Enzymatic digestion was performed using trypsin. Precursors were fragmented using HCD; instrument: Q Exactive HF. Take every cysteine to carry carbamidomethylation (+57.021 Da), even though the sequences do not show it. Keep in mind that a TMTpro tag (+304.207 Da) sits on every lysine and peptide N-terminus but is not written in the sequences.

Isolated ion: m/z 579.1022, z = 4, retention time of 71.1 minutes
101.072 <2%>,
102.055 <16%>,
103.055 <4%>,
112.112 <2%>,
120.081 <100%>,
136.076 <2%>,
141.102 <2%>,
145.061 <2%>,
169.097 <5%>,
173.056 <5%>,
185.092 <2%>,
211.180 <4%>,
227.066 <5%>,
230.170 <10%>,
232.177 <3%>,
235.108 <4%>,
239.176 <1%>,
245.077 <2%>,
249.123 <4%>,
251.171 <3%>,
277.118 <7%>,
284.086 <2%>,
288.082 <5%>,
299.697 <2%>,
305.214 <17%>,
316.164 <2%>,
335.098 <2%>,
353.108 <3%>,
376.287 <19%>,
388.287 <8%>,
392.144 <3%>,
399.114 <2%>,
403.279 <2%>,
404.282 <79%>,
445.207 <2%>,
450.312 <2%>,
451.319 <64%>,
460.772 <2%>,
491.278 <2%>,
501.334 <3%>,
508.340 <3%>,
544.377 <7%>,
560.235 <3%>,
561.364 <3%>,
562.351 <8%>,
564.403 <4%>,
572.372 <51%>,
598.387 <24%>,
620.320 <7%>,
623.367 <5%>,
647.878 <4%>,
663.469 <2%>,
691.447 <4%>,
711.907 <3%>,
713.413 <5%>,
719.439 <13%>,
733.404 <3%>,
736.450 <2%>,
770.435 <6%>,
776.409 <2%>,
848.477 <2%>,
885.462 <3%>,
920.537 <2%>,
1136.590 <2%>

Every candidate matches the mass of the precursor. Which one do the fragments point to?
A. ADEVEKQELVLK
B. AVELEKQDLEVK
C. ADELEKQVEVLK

Answer: C (ADELEKQVEVLK).

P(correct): 0.99
Assigned peaks:
101.072,imm(Q)
102.055,imm(E)
305.214,tag ion
451.319,y1
491.278,b2
564.403,y2
620.320,b3
647.878,b6^2
663.469,y3
711.907,b7^2
733.404,b4
Apparently also in the isolation window: VPAFEDGDFK, charge 3, m/z 578.32; its peaks: b2 501.334, b3 572.372, y2 598.387, y3 713.413, b4 719.439, y4 770.435, b5 848.477, y5 885.462